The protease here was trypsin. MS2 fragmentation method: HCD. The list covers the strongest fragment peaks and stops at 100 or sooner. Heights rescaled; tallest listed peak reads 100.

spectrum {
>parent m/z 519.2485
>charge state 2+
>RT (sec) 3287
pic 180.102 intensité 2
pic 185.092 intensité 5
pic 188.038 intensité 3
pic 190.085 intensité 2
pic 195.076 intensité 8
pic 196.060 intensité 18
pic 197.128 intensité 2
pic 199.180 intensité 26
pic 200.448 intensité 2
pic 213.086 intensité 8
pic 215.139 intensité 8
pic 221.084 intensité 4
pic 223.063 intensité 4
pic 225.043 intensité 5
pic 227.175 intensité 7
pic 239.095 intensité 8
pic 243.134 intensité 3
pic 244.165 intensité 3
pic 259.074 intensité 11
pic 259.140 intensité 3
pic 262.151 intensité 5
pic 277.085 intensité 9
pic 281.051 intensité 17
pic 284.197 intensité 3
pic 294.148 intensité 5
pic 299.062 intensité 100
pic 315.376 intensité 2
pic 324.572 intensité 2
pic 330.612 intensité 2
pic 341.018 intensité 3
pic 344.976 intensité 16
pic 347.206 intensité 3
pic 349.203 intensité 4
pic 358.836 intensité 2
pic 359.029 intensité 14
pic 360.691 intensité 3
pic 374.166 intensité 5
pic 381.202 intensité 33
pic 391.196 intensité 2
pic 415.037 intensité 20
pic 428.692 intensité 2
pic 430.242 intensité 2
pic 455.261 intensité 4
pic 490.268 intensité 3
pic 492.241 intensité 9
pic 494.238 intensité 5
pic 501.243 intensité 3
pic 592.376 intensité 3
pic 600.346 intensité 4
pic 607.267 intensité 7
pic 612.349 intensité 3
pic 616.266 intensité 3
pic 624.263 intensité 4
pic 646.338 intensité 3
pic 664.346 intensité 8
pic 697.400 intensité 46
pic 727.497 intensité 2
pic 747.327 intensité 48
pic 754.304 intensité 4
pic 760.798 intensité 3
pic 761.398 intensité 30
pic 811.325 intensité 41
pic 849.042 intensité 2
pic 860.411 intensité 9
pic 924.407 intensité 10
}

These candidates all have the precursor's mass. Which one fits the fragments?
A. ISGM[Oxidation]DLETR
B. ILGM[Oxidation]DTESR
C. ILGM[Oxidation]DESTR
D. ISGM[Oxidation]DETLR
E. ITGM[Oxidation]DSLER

Selected: B, ILGM[Oxidation]DTESR.

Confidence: secure
Peak identities: a2 = 199.180 | b2 = 227.175 | y2 = 262.151 | b3 = 284.197 | y3-NH3 = 374.166 | y3 = 391.196 | y4 = 492.241 | y5 = 607.267 | y7-CH4SO = 747.327 | y6 = 754.304 | y7 = 811.325 | y8-CH4SO = 860.411 | y8 = 924.407
Apparently also in the isolation window: EM[Oxidation]PGLM[Oxidation]ATR, 2+, precursor 519.24. Ions: b2 = 277.085 | y3 = 347.206 | y4 = 494.238 | y6 = 664.346 | y7 = 761.398